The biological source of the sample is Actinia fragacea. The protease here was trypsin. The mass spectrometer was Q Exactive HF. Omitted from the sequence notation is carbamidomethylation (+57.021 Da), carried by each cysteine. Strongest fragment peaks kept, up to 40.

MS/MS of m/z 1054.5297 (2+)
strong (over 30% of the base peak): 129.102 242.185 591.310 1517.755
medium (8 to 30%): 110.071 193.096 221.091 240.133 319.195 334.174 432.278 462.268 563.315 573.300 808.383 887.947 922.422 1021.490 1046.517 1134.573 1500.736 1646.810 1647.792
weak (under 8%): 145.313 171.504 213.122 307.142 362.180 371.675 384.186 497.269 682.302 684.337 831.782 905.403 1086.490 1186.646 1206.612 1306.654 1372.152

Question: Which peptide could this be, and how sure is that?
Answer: GYLKEPNTAIVNTCDLTAK, probability 0.90

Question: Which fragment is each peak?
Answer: 1517.755: y(14)+; 129.102: y(1)-H2O+; 591.310: b(5)+; 242.185: int. LK; 573.300: b(5)-H2O+; 221.091: b(2)+; 1021.490: y(9)+; 922.422: y(8)+; 1134.573: y(10)+; 334.174: b(3)+; 1500.736: y(14)-NH3+; 887.947: y(16)++; 319.195: y(3)+; 193.096: a(2)+; 462.268: b(4)+; 808.383: y(7)+; 563.315: a(5)+; 432.278: y(4)+; 1306.654: y(12)+; 384.186: int. PNTA; 1186.646: b(11)+; 905.403: y(8)-NH3+; 497.269: int. PNTAI

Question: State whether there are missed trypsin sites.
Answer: 1 found, after K4.

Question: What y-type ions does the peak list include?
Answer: y3, y4, y7, y8, y9, y10, y12, y14 and y16.

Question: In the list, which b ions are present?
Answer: b2, b3, b4, b5 and b11.